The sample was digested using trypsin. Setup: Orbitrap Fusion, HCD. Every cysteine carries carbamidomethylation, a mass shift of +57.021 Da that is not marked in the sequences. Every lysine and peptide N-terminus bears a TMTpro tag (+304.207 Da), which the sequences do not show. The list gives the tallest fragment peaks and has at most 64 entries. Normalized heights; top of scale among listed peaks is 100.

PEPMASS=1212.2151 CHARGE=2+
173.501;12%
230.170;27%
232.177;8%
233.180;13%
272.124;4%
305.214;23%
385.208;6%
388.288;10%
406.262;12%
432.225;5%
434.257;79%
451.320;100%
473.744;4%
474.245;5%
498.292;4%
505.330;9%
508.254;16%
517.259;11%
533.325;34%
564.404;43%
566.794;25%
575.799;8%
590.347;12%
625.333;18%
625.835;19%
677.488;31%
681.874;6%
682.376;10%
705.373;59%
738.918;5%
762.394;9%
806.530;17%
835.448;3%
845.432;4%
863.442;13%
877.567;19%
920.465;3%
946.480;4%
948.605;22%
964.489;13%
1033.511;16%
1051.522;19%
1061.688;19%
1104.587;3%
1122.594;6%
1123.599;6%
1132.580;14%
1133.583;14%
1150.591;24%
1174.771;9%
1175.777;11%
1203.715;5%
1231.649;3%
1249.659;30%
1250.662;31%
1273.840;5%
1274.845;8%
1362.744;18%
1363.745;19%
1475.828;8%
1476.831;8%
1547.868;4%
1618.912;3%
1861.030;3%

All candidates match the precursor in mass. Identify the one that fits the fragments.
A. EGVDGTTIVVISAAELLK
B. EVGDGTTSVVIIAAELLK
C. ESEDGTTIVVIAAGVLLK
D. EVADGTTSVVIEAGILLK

Chosen: B (EVGDGTTSVVIIAAELLK). Matched b and y ions stand at 13 for A, 21 for B, 4 for C and 5 for D.

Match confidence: secure
Peaks accounted for: 272.124: int(VGD) | 305.214: intact tag | 385.208: int(IAAE) | 406.262: a1 | 434.257: b1 | 451.320: y1 | 505.330: a2 | 533.325: b2 | 564.404: y2 | 590.347: b3 | 677.488: y3 | 705.373: b4 | 762.394: b5 | 806.530: y4 | 835.448: a6 | 845.432: b6-H2O | 863.442: b6 | 877.567: y5 | 946.480: b7-H2O | 948.605: y6 | 964.489: b7 | 1033.511: b8-H2O | 1051.522: b8 | 1061.688: y7 | 1122.594: a9 | 1123.599: a9+i | 1132.580: b9-H2O | 1133.583: b9-H2O+i | 1150.591: b9 | 1174.771: y8 | 1175.777: y8+i | 1231.649: b10-H2O | 1249.659: b10 | 1250.662: b10+i | 1273.840: y9 | 1274.845: y9+i | 1362.744: b11 | 1363.745: b11+i | 1475.828: b12 | 1476.831: b12+i